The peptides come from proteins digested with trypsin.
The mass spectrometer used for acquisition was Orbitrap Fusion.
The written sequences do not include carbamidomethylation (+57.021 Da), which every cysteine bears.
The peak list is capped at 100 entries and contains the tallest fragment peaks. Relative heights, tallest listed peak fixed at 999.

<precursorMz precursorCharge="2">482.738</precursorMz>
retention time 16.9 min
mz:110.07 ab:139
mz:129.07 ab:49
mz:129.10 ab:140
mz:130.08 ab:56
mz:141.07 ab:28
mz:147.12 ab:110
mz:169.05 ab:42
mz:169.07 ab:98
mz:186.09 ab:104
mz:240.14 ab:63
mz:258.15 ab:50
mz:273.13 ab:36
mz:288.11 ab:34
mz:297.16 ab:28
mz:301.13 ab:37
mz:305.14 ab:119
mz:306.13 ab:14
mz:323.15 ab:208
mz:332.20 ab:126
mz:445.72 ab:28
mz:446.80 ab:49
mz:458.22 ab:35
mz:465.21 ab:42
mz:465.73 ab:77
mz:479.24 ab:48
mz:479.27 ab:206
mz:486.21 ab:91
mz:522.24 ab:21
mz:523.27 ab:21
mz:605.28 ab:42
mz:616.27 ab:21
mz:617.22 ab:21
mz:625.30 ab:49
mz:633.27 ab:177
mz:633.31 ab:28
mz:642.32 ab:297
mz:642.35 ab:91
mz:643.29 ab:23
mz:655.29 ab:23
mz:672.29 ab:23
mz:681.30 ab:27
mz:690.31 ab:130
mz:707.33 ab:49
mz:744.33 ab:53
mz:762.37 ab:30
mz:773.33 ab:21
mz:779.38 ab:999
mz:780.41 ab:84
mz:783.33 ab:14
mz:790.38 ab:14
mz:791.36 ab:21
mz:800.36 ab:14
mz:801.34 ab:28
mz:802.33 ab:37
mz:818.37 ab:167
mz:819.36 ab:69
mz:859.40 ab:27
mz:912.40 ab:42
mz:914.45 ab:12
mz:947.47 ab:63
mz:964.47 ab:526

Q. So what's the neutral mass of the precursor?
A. 963.461 Da, obtained as 2 × (m/z − 1.00728).

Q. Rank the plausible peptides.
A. GQHYFGQK [99%]

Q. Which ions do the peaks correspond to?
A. immonium H (110.07) | y1-18 (129.10) | y1-17 (130.08) | y1 (147.12) | b2 (186.09) | y4(2+) (240.14) | y2-17 (258.15) | int(HY) (301.13) | b3-18 (305.14) | b3-17 (306.13) | b3 (323.15) | y3 (332.20) | y7-17(2+) (445.72) | a4 (458.22) | y4 (479.27) | b4 (486.21) | y5-17 (625.30) | b5 (633.27) | y5 (642.32) | b6-18 (672.29) | b6 (690.31) | y6-17 (762.37) | y6 (779.38) | b7-18 (800.36) | b7-17 (801.34) | b7 (818.37) | precursor (964.47)

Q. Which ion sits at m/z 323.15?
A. mz=323.15; ion=b3; description=the first 3 residues (GQH), charge 1+

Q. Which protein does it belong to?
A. Semenogelin-2 (SEMG2, Q5U7N4, Pan troglodytes), residues 45 to 52 (not unique: other genes encoding it, 1).

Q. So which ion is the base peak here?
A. The ion at m/z 779.38 is y6, corresponding to the last 6 residues (HYFGQK), charge 1+.

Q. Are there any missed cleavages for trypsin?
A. There are none.